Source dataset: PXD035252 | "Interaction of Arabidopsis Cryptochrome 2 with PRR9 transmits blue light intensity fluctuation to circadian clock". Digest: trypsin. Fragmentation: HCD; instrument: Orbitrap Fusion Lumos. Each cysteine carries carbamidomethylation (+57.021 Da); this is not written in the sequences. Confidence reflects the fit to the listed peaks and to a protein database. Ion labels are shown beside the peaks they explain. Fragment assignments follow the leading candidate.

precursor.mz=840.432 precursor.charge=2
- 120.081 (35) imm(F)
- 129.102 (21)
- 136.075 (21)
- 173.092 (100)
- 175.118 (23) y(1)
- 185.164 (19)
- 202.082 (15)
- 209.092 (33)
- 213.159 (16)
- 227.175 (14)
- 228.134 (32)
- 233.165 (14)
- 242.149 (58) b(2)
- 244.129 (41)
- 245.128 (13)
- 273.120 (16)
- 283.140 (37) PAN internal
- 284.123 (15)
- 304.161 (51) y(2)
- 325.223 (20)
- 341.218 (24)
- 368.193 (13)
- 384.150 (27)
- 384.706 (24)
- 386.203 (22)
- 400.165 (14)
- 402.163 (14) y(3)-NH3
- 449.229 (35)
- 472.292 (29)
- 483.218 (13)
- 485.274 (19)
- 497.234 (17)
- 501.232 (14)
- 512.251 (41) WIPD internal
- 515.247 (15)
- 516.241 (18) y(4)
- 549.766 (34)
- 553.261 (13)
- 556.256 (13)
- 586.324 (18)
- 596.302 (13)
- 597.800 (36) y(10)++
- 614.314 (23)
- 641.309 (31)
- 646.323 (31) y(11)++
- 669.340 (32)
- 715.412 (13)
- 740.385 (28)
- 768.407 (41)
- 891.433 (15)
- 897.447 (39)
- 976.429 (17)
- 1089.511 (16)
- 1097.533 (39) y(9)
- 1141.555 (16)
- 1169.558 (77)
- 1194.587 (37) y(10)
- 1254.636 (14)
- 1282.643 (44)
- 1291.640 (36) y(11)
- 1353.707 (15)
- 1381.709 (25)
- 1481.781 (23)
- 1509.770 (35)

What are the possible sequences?
LQFPPPANWIPDER (0.99)